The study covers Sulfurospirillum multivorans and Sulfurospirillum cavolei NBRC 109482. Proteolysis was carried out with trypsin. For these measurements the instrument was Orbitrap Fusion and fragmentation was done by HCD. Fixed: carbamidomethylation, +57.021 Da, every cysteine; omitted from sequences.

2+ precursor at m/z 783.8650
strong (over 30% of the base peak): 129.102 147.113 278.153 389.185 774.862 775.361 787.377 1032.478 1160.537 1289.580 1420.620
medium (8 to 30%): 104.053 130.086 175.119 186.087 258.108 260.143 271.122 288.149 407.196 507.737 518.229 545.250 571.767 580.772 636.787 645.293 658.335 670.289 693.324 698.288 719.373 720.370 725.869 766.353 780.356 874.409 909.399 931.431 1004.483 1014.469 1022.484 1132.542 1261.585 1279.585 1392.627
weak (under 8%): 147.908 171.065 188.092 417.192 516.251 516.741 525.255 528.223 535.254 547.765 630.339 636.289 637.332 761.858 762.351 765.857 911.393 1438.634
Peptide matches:
  MREQLESGTQEMK - 99%
PTMs: none; Elemental formula: C62H107N19O24S2; Calculated mass: 1565.7178 Da; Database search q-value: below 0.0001; Organism: Sulfurospirillum multivorans; Measured neutral mass: 1565.715 Da; Residues whose order the peaks leave open: M1-R2
Explained peaks:
| m/z | ion |
|---|---|
| 147.113 | y(1) |
| 278.153 | y(2) |
| 407.196 | y(3) |
| 535.254 | y(4) |
| 693.324 | y(6) |
| 780.356 | y(7) |
| 909.399 | y(8) |
| 1022.484 | y(9) |
| 1279.585 | y(11) |
| 288.149 | b(2) |
| 417.192 | b(3) |
| 545.250 | b(4) |
| 658.335 | b(5) |
| 787.377 | b(6) |
| 874.409 | b(7) |
| 931.431 | b(8) |
| 1032.478 | b(9) |
| 516.741 | b(9)^2+ |
| 1160.537 | b(10) |
| 580.772 | b(10)^2+ |
| 1289.580 | b(11) |
| 645.293 | b(11)^2+ |
| 1420.620 | b(12) |
| 129.102 | y(1)-18 |
| 130.086 | y(1)-17 |
| 260.143 | y(2)-18 |
| 389.185 | y(3)-18 |
| 518.229 | y(4)-17 |
| 762.351 | y(7)-18 |
| 1261.585 | y(11)-18 |
| 271.122 | b(2)-17 |
| 528.223 | b(4)-17 |
| 1014.469 | b(9)-18 |
| 507.737 | b(9)-18^2+ |
| 571.767 | b(10)-18^2+ |
| 636.289 | b(11)-18^2+ |
| 630.339 | a(5) |
| 1004.483 | a(9) |
| 1132.542 | a(10) |
| 1392.627 | a(12) |
| 774.862 | precursor-18^2+ |
| 775.361 | precursor-17^2+ |
| 258.108 | int. EQ |
| 104.053 | M immonium |
| 636.787 | b(11)-18^2+ iso1 |